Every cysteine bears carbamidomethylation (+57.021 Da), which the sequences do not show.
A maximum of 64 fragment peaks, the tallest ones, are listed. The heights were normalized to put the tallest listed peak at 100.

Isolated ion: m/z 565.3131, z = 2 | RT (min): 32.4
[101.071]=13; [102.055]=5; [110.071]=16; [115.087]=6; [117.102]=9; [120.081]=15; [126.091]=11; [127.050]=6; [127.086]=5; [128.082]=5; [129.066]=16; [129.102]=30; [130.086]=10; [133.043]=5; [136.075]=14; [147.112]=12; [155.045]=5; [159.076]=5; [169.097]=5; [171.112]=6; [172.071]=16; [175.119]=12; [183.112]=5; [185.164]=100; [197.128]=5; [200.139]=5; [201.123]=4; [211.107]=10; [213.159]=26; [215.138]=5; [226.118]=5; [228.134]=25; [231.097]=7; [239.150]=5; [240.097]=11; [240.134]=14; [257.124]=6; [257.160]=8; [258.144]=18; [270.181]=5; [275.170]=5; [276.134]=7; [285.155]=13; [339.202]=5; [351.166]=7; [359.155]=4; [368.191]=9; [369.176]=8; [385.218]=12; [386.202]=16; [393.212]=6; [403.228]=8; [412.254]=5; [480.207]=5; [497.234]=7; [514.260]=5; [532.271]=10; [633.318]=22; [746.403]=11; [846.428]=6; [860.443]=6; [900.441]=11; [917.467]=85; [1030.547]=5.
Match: VIGNLTEQQK 99%
Modified residues: none
Share of listed intensity explained: 67%
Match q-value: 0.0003
Species: Brugia malayi
Observed mass: 1128.612 Da
Order not shown by the fragments: none
Ion assignments:
101.071 immonium Q
102.055 immonium E
129.102 y1-H2O+
130.086 y1-NH3+
147.112 y1+
171.112 int(IG)
172.071 int(GN)
185.164 a2+
197.128 int(LT-H2O)
200.139 int(NL-CO)
213.159 b2+
215.138 int(LT)
228.134 int(NL)
231.097 int(TE)
257.124 int(QQ)
257.160 y2-H2O+
258.144 y2-NH3+
270.181 b3+
275.170 y2+
285.155 int(IGN)
359.155 int(TEQ)
385.218 y3-H2O+
386.202 y3-NH3+
403.228 y3+
514.260 y4-H2O+
532.271 y4+
633.318 y5+
746.403 y6+
860.443 y7+
900.441 y8-NH3+
917.467 y8+
1030.547 y9+

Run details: The specimen is from Brugia malayi. The sample: material: microfilariae; time: microfilariae; treatment: PNGase F deglycosylation in 18O water; extract: total tryptic peptides (no enrichment). Peptides were generated by digestion with trypsin. Data were collected with HCD fragmentation on Q Exactive.